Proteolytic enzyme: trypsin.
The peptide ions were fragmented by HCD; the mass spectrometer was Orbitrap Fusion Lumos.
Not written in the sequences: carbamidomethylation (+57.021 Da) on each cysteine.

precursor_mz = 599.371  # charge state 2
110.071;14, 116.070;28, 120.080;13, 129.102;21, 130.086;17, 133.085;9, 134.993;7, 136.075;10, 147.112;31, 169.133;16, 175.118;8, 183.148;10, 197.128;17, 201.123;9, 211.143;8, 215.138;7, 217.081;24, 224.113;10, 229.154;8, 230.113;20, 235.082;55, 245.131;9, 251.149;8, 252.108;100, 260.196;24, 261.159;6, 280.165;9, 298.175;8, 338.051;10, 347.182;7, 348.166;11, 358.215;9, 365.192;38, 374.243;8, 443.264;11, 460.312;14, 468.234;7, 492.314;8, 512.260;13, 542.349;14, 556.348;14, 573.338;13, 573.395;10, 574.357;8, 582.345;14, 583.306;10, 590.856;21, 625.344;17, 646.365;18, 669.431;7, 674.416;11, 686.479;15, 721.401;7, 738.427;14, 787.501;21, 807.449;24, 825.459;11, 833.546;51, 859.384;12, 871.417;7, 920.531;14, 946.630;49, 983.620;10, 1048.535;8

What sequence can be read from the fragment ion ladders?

For precursor m/z 599.371 and charge 2+: neutral mass 1196.727 Da.

From the C-terminus, the y series, with water plus one proton (19.018) as its origin:
y1 147.112: +128.094 = K
y2 260.196: +113.084 = L/I
y4 460.312: +200.116 = maybe L/I + S, or T + V; order not shown
y5 573.395: +113.083 = L/I
y6 686.479: +113.084 = L/I
y7 833.546: +147.067 = F
y8 946.630: +113.084 = L/I
Interval from the last y ion to the full peptide (MH+): 251.10 = maybe H + N; order not shown

The b ions, taken from the N-terminus, build up from a proton (1.007):
b2 252.108: +251.101 = maybe H + N; order not shown
b3 365.192: +113.084 = L/I
b4 512.260: +147.068 = F
b5 625.344: +113.084 = L/I
b6 738.427: +113.083 = L/I
b7 825.459: +87.032 = S
Final b -> MH+ less water: 354.27 = a gap that this step does not resolve

The complement of y 260.196 lies 113.09 from b 825.459: L/I

Putting the steps together: <gap 251.101>LFLLSLLK. This is not a full sequence. Mass does not tell L from I, so L stands for either.

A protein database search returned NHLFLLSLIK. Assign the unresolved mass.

The gap of 251.101 is NH, calculated 251.102.
Calculated mass 1196.728 Da; observed 1196.727 Da.

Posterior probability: 0.99
Annotation:
b2 252.108
b2-NH3 235.082
y7 833.546
y8 946.630
b3 365.192
y1 147.112
b7-H2O 807.449
y2 260.196
y1-H2O 129.102
parent-NH3²⁺ 590.856
b5 625.344
y1-NH3 130.086
y6 686.479
b8-H2O 920.531
b6 738.427
y4 460.312
imm(H) 110.071
y9²⁺ 542.349
imm(F) 120.080
b4 512.260
b7 825.459
b3-NH3 348.166
a2 224.113
y5 573.395
LS internal 201.123
LFL internal 374.243
HL internal 251.149
b6-NH3 721.401
b3-H2O 347.182
LF internal 261.159